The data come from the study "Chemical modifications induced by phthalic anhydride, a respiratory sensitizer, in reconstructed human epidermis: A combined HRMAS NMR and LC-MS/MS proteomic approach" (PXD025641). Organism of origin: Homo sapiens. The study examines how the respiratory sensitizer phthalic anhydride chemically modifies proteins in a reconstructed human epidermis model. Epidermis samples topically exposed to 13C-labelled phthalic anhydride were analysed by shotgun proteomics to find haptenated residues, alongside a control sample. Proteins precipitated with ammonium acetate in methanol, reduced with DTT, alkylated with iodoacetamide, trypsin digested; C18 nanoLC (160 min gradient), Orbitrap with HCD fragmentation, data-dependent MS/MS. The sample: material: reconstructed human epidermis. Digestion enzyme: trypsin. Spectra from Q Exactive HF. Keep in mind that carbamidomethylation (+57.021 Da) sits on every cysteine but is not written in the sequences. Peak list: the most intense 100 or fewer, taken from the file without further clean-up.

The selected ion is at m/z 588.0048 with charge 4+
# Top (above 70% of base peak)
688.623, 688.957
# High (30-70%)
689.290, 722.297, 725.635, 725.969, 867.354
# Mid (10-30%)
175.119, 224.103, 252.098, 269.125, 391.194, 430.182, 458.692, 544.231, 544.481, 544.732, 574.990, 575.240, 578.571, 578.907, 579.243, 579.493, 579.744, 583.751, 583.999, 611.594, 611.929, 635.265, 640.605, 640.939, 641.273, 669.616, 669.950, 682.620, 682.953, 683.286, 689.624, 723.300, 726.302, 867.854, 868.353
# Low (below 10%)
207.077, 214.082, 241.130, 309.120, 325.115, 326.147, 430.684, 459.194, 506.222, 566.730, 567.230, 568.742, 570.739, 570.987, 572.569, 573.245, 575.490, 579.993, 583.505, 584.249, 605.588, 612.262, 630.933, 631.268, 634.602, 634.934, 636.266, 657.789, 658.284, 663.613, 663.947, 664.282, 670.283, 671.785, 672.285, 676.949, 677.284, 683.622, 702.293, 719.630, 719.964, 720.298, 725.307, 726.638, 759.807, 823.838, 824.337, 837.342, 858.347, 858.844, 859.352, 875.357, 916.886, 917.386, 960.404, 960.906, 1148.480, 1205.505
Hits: {"R[Deamidated]QGSSVSQDRDSEGHSEDSER": 0.99}
Monoisotopic mass: 2347.9861 Da
Bonds covered: 17 of 20
Protein match: Filaggrin (FLG, P20930)
Residues: 1589-1609
Protein's organism: Homo sapiens
Neutral mass: 2347.990 Da
Order taken from the database: R1-Q2, R10-D11, S12-E13
Annotated peaks:
175.12  y_1
269.13  b_2-NH3
326.15  b_3-NH3
391.19  y_3
430.18  y_7++
430.68  y_7++ isotope
458.69  y_8++
459.19  y_8++ isotope
506.22  y_4
566.73  y_10++
567.23  y_10++ isotope
578.57  y_15+++
578.91  y_15+++ isotope
579.24  y_15+++ 2nd isotope
583.51  parent-H2O++++
583.75  parent-NH3++++
584.00  parent-NH3++++ isotope
584.25  parent-NH3++++ 2nd isotope
611.59  y_16+++
611.93  y_16+++ isotope
612.26  y_16+++ 2nd isotope
635.27  y_5
636.27  y_5 isotope
640.61  y_17+++
640.94  y_17+++ isotope
641.27  y_17+++ 2nd isotope
669.62  y_18+++
669.95  y_18+++ isotope
670.28  y_18+++ 2nd isotope
682.62  b_19+++
682.95  b_19+++ isotope
683.29  b_19+++ 2nd isotope
683.62  b_19+++ 3rd isotope
688.62  y_19+++
688.96  y_19+++ isotope
689.29  y_19+++ 2nd isotope
689.62  y_19+++ 3rd isotope
702.29  y_12++
722.30  y_6
723.30  y_6 isotope
725.64  b_20+++
725.97  b_20+++ isotope
726.30  b_20+++ 2nd isotope
726.64  b_20+++ 3rd isotope
759.81  y_13++
823.84  y_14++
824.34  y_14++ isotope
858.35  y_15-H2O++
858.84  y_15-H2O++ isotope
859.35  y_7
867.35  y_15++
867.85  y_15++ isotope
868.35  y_15++ 2nd isotope
916.89  y_16++
917.39  y_16++ isotope
960.40  y_17++
960.91  y_17++ isotope